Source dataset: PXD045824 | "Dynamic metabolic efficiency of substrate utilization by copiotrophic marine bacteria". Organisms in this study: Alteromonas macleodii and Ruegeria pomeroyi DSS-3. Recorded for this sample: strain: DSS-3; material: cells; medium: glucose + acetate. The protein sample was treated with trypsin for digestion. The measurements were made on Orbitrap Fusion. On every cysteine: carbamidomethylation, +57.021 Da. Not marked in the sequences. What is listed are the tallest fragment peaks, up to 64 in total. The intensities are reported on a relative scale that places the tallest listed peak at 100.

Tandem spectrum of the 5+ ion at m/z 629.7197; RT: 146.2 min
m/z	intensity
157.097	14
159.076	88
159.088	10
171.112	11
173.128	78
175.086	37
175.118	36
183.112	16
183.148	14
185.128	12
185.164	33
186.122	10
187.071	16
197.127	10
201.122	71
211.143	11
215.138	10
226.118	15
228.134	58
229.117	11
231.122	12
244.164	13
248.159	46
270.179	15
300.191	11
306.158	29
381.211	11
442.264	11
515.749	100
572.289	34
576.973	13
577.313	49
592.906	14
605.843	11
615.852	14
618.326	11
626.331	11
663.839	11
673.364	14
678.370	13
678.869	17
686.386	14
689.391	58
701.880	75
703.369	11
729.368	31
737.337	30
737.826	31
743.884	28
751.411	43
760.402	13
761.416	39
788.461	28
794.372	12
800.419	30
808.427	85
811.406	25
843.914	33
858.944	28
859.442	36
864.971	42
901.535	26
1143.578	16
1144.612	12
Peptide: DAPQALRDYADLVTEMTVEKHPFEAGIK
Match confidence: fairly confident
Could also be: none in contention
Modified residues: none
Formula: C139H218N36O45S
Calculated mass: 3143.5598 Da
Precursor mass error: +0.8 ppm
Share of listed intensity explained: 22%
Backbone bonds with an ion: 6 of 27
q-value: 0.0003
Protein match: Corrinoid adenosyltransferase (cobO, Q5LX46)
Position in protein: 165-192
Species: Ruegeria pomeroyi
Precursor neutral mass: 3143.562 Da
Fragment ions: y7 761.416, y7 2+ 381.211, y12 2+ 678.370, y13 2+ 743.884, y15 2+ 858.944, b2 187.071, b9 2+ 515.749, y3-NH3 300.191, a2 159.076, y12 2+ isotope 678.869, y15 2+ isotope 859.442